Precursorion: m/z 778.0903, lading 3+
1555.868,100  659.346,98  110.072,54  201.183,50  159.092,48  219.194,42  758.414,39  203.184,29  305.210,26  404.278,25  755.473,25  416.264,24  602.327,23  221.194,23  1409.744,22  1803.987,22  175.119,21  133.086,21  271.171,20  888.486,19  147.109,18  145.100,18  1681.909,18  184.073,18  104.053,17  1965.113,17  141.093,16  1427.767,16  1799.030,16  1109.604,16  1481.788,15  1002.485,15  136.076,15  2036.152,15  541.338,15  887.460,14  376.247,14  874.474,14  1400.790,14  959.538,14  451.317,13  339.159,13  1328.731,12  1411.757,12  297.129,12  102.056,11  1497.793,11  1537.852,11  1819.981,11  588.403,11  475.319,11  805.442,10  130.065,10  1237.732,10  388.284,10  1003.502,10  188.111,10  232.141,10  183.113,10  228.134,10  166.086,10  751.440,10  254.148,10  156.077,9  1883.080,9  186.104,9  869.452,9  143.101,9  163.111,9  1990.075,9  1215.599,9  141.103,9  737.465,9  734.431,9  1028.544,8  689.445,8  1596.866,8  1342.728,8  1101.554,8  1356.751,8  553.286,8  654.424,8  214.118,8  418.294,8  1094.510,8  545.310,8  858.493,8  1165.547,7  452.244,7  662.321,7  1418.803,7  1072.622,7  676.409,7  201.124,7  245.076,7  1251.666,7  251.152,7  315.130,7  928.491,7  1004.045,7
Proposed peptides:
  (+304.21)-AVLTIDEK(+304.21)GTEAAGAMF (confidence 0.55)
Neutral mass: 2331.249 Da
Peaks accounted for: 102.056 is imm. E, 104.053 is imm. M, 166.086 is y1, 297.129 is y2, 376.247 is b1, 475.319 is b2, 588.403 is b3, 689.445 is b4, 1965.113 is b14, 2036.152 is b15

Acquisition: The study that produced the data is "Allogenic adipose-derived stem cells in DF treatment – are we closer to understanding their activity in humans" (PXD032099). The specimen is from Homo sapiens. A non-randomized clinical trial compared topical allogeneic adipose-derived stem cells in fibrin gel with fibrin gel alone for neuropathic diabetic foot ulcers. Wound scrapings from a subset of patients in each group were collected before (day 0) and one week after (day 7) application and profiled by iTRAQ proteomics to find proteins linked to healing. Experimental condition: material: wound scraping; clinical group: neuropathic diabetic foot ulcer. Proteins were digested with trypsin. Analysis was carried out on Q Exactive. These are deconvoluted peaks, so an ion of higher charge, the precursor included, can appear at its 1+ m/z.